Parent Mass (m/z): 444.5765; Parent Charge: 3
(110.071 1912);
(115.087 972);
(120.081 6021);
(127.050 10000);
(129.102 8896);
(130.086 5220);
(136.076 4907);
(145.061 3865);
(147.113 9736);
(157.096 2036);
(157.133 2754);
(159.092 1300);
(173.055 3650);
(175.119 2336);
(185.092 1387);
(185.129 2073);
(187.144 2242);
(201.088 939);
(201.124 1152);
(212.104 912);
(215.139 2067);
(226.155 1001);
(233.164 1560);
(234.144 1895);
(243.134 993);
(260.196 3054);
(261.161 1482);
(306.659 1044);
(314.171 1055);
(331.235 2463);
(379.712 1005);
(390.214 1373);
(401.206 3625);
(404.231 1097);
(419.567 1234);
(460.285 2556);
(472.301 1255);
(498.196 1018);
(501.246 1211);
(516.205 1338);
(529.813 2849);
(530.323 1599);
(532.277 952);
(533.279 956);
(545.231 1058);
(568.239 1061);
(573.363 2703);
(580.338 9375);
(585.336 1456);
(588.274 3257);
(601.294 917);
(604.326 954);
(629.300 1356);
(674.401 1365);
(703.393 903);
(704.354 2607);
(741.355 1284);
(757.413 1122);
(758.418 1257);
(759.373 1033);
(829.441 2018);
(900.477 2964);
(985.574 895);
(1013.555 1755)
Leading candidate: GDTDRLTLEALK
Confidence: 99%
Alternative assignments: none in contention
Mods: none; Species: Mus musculus; Residues the ladder does not order: G1-D2, L8-E9
What each peak is: y1-H2O (129.10); y1-NH3 (130.09); a2 (145.06); y1 (147.11); b2 (173.06); y2 (260.20); int LEA (314.17); y3 (331.24); y8(2+) (472.30); b9(2+) (501.25); y9(2+) (529.81); b5 (545.23); y5 (573.36); y10(2+) (580.34); y6 (674.40); b7-H2O (741.36); b7 (759.37)

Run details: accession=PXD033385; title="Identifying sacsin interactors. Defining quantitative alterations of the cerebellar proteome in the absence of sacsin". Species in the dataset: Homo sapiens and Mus musculus. Conditions of this sample: strain: C57BL/6; material: cerebellum; genotype: Sacs knockout; extract: whole tissue lysate (8 M urea); method: Orbitrap Exploris 480. The proteins had been digested by trypsin. The spectra were recorded with HCD fragmentation.